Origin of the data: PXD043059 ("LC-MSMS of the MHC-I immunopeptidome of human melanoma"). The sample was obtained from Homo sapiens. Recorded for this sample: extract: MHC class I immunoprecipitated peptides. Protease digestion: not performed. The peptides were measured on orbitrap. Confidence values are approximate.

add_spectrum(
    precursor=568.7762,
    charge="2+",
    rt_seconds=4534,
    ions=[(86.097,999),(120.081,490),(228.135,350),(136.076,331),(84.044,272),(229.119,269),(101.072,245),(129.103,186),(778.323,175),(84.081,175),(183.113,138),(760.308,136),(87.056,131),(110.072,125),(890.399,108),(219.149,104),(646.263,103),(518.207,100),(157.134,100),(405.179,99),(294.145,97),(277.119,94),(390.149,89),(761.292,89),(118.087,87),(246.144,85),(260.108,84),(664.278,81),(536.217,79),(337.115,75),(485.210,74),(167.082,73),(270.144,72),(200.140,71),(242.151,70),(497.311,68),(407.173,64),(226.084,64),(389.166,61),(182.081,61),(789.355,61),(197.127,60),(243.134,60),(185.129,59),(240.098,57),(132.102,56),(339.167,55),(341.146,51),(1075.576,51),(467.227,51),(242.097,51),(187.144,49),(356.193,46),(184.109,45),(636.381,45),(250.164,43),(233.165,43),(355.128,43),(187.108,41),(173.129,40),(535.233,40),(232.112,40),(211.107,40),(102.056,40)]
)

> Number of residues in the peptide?
The peptide is 9 residues long.

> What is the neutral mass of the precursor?
1135.538 Da [(m/z − 1.00728) × 2].

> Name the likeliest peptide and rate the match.
QMFEQNLQV
Probability correct: 99%
Not ruled out: nothing close

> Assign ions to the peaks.
84.044 [immonium E-H2O]; 86.097 [immonium L/I]; 87.056 [immonium N]; 101.072 [a1]; 102.056 [immonium E]; 118.087 [y1]; 120.081 [immonium F]; 228.135 [y2-H2O]; 229.119 [y2-NH3]; 232.112 [a2]; 242.097 [b2-H2O]; 242.151 [int. LQ]; 246.144 [y2]; 260.108 [b2]; 277.119 [int. FE]; 356.193 [int. QNL]; 389.166 [b3-H2O]; 390.149 [b3-NH3]; 405.179 [int. FEQ]; 407.173 [b3]; 518.207 [b4-H2O]; 536.217 [b4]; 646.263 [b5-H2O]; 664.278 [b5]; 760.308 [b6-H2O]; 761.292 [b6-NH3]; 778.323 [b6]

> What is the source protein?
Exocyst complex component 3 (EXOC3, O60645), residues 430 to 438.

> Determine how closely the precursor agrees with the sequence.
Calc. m/z 568.7739, error +4.1 ppm.